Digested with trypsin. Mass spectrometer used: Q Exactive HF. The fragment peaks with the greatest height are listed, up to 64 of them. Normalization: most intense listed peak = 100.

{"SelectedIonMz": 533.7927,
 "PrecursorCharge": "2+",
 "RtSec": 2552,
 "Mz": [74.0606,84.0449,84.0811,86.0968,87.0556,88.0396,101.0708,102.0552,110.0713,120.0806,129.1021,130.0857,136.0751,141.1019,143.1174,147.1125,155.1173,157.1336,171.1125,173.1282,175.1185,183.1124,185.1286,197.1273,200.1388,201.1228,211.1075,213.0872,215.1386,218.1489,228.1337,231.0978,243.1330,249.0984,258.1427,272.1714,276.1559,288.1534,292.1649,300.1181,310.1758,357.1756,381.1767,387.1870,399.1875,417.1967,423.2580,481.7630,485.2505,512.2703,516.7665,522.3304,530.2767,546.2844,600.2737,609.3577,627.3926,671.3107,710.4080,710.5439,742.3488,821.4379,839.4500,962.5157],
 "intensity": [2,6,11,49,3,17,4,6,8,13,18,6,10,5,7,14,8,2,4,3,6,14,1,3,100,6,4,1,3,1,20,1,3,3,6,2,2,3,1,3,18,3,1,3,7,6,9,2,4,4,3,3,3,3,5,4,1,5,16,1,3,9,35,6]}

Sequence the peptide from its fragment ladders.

The precursor sits at m/z 533.7927 with charge 2+, so the neutral mass is 1065.571 Da.

y ladder from the C-terminus, baseline water + proton = 19.018:
y1 147.1125: +128.0947 = K
y2 310.1758: +163.0633 = Y
y3 423.2580: +113.0822 = L/I
y4 522.3304: +99.0724 = V
y5 609.3577: +87.0273 = S
y6 710.4080: +101.0503 = T
y7 839.4500: +129.0420 = E
MH+ exceeds the last y ion by 227.13, corresponding to possibly A + R, or L/I + N, or Q + V

b series, reading in from the N-terminus, initial value a proton (1.007):
b2 228.1337: +227.1264 = possibly A + R, or L/I + N, or Q + V
b3 357.1756: +129.0419 = E

Putting the steps together: [227.1264 Da]ETSVLYK. This is not a full sequence. Any L could be I.

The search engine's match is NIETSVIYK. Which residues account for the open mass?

Gap 227.1264 -> NI (227.127)
The peptide's calculated mass is 1065.571 Da.

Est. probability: 0.99
Assignments: 147.1125 is y1, 310.1758 is y2, 423.2580 is y3, 522.3304 is y4, 609.3577 is y5, 710.4080 is y6, 839.4500 is y7, 228.1337 is b2, 357.1756 is b3, 129.1021 is y1-H2O, 130.0857 is y1-NH3, 292.1649 is y2-H2O, 821.4379 is y7-H2O, 211.1075 is b2-NH3, 87.0556 is a1, 200.1388 is a2, 213.0872 is ET-H2O internal, 215.1386 is IE-CO internal, 231.0978 is ET internal, 243.1330 is IE internal, 288.1534 is TSV internal, 417.1967 is ETSV internal, 74.0606 is imm. T, 84.0449 is imm. E-H2O, 84.0811 is imm. K-NH3, 86.0968 is imm. L/I, 102.0552 is imm. E, 136.0751 is imm. Y
Apparently also in the isolation window: AVQHYEQAADYFR (3+, m/z 533.25): 171.1125 is b2, 175.1185 is y1, 485.2505 is y3, 600.2737 is y4, 671.3107 is y5, 742.3488 is y6